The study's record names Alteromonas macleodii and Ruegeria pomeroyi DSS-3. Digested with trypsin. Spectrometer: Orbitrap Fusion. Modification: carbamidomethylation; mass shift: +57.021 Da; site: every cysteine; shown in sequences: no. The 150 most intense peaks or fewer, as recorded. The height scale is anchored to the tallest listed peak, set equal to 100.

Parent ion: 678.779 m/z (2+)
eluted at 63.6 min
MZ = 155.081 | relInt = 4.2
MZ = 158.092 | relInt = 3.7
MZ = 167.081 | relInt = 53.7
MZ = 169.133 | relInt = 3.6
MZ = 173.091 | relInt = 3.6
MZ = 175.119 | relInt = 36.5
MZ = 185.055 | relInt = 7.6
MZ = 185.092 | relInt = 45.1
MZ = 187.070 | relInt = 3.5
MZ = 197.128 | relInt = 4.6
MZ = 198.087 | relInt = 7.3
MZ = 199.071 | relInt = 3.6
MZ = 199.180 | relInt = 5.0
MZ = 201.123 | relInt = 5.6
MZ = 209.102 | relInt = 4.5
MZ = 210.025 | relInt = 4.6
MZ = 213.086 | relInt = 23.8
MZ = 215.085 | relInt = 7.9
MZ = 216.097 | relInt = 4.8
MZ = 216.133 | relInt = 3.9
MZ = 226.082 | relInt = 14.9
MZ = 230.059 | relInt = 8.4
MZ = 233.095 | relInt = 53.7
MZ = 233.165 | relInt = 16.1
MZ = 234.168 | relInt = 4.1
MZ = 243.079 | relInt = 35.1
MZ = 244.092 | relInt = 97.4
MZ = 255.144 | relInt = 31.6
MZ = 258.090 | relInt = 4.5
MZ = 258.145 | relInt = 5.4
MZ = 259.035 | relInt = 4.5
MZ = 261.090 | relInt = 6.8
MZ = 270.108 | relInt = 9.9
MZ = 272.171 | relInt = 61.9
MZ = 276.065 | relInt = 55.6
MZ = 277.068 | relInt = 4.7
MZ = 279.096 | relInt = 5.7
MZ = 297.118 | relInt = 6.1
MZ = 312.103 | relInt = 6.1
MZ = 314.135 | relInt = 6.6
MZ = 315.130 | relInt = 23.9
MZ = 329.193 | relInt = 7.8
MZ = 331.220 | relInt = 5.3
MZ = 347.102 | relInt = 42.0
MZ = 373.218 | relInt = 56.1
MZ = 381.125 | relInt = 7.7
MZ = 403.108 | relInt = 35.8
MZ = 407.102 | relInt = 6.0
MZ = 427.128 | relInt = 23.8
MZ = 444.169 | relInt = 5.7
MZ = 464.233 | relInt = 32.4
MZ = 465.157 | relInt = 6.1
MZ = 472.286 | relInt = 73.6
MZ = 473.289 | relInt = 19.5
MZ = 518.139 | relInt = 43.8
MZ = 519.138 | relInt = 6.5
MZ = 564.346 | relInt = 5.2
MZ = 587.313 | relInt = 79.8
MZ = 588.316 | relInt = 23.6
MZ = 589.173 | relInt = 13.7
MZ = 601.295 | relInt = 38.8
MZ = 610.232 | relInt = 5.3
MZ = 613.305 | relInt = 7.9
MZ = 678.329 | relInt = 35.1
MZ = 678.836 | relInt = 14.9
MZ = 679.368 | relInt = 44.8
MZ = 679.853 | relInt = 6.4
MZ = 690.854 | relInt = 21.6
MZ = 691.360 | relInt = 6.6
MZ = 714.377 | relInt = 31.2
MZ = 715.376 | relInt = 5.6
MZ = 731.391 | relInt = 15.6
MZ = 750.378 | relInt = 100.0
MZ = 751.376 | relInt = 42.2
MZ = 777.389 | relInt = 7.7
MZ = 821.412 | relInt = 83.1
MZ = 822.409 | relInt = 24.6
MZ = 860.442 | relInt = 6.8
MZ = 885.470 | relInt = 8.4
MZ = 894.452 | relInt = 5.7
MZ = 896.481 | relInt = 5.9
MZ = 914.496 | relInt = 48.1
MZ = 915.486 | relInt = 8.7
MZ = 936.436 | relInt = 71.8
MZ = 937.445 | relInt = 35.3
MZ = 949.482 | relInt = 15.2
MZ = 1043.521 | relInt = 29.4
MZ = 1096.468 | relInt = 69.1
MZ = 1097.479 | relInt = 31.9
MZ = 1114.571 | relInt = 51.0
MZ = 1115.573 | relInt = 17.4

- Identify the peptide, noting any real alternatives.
  EMCDAYDVTPR [0.99]

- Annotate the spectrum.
  - y6, 750.378
- y7, 821.412
- y5, 587.313
- y4, 472.286
- y8, 936.436
- y9, 1096.468
- y2, 272.171
- y3, 373.218
- internal-CD, 276.065
- a2, 233.095
- b4-H2O, 518.139
- y6+i, 751.376
- internal-CDA, 347.102
- y1, 175.119
- b3-H2O, 403.108
- y8+i, 937.445
- b2-H2O, 243.079
- y9+i, 1097.479
- y2-NH3, 255.144
- y7+i, 822.409
- y5+i, 588.316
- y4+i, 473.289
- b5-H2O, 589.173
- b2, 261.090
- b4-H2O+i, 519.138
- internal-DAYD, 465.157
- internal-MCD, 407.102
- internal-YD, 279.096
- internal-VT, 201.123
- internal-CD+i, 277.068
- y1-NH3, 158.092
- internal-DA, 187.070

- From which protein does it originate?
  Transcriptional regulator, merR family (SPO2914, Q5LPD4, Ruegeria pomeroyi), residues 10 to 20.

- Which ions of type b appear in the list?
  b2.

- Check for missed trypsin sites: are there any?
  Zero missed sites.

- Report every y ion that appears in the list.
  y1, y2, y3, y4, y5, y6, y7, y8 and y9.